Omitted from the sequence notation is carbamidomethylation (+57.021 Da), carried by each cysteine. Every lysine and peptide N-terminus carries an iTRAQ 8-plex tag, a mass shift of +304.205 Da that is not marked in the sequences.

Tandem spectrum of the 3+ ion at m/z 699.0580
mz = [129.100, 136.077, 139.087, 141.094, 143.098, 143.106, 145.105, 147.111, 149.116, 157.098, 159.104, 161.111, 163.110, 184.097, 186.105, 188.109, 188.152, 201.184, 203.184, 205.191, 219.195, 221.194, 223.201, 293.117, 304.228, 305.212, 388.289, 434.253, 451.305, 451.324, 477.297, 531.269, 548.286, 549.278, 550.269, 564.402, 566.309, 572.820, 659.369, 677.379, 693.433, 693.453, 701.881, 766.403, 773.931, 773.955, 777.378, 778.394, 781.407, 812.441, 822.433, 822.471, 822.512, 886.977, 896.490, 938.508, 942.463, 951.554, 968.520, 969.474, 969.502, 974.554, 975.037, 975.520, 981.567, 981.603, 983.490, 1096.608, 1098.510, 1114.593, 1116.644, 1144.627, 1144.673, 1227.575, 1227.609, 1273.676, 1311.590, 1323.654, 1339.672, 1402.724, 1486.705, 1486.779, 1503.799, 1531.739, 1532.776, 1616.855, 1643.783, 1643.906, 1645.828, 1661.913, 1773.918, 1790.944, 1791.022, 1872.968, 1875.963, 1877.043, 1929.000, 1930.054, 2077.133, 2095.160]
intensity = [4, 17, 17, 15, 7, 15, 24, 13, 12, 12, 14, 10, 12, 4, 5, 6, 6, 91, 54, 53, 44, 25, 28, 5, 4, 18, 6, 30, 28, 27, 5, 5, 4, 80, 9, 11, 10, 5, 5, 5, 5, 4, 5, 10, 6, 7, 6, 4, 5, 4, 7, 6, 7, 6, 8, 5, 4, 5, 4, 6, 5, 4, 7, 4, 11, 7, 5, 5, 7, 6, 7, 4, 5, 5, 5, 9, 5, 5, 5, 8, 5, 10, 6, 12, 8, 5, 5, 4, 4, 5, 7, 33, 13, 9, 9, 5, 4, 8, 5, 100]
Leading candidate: EDKYEEEIK
Estimated probability: 99%
Modifications: only the fixed ones | Elemental formula: C72[13C]21H151N20[15N]3O30 | Precursor mass error: -4.3 ppm | Bonds covered: 8 of 8 | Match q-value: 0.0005 | Neutral mass: 2094.152 Da | Residues the ladder does not order: none
Ion assignments: Imm-Y = 136.08, cleaved tag = 305.21, b1 = 434.25, y1 = 451.32, b2-H2O = 531.27, b2 = 549.28, y2 = 564.40, b4^2 = 572.82, y3 = 693.45, b6^2 = 701.88, b7^2 = 766.40, y7^2 = 773.96, y4 = 822.47, b3 = 981.57, y6 = 1114.59, a4 = 1116.64, b4 = 1144.63, b5 = 1273.68, b6 = 1402.72, y8-H2O = 1643.91, y8 = 1661.91, precursor = 2095.16

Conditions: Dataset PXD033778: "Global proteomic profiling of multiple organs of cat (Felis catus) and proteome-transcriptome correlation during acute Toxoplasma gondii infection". Biological source: Felis catus. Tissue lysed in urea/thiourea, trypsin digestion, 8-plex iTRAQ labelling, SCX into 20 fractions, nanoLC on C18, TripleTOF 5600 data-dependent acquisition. Sample conditions: time: 7 days post-infection. The enzyme used for digestion was trypsin. What were the spectra measured on? TripleTOF 5600.